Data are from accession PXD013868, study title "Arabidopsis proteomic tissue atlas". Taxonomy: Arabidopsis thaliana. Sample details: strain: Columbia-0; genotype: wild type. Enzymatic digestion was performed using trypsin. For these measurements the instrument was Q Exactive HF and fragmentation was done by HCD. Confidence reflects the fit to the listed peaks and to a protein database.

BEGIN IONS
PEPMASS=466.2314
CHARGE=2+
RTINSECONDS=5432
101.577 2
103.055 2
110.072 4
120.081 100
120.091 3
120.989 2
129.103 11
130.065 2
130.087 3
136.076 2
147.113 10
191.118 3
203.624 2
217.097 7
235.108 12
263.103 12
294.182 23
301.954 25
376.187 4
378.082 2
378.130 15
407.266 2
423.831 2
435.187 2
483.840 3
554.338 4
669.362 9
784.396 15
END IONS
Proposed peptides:
#1 FDDFLFK | near certain
Elemental formula: C47H62N8O12
Share of listed intensity explained: 78%
Observed mass: 930.448 Da
Stretches of unproven order: none
Interpreted peaks:
immonium F: 120.081
y1-H2O: 129.103
y1-NH3: 130.087
y1: 147.113
a2: 235.108
b2: 263.103
y2: 294.182
DFL internal: 376.187
b3: 378.130
y3: 407.266
y4: 554.338
y5: 669.362
y6: 784.396